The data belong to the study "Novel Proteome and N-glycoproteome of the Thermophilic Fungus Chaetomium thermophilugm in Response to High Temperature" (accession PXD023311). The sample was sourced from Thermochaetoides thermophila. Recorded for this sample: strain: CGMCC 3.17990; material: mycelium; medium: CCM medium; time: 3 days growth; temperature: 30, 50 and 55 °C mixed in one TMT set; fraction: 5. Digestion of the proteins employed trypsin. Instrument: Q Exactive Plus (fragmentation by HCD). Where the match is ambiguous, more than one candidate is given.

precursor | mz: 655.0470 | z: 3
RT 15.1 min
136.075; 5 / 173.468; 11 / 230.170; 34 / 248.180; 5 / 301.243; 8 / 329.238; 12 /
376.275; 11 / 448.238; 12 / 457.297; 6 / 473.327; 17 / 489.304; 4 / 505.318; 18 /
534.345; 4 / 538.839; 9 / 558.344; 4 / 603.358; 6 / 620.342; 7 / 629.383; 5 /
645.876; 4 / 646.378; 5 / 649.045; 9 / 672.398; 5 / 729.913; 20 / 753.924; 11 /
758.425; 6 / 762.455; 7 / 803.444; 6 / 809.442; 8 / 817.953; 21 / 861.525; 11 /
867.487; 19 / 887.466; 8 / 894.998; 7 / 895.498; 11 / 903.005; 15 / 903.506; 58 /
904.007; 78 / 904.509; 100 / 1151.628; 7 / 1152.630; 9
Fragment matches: y1 = 376.275, y2 = 505.318, y3 = 620.342, y4²⁺ = 489.304, y5²⁺ = 538.839, y6²⁺ = 603.358, y9²⁺ = 753.924, y10²⁺ = 817.953, b1 = 329.238, b2 = 457.297, b3 = 558.344, b4 = 629.383, b5 = 758.425, b6 = 887.466, b8²⁺ = 672.398, b9²⁺ = 729.913, y10-NH3²⁺ = 809.442, a1 = 301.243, precursor-H2O³⁺ = 649.045, whole tag = 230.170
Hits:
#1 [+229.1629]-VQTAEEVK[+229.1629]DEK[+229.1629]: confident, 99%
Chemical formula: C77[13C]12H150N17[15N]3O28
Error: -2.6 ppm
Explained intensity: 35%
Backbone bonds with an ion: 10 of 10
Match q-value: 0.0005
Organism: Chaetomium thermophilum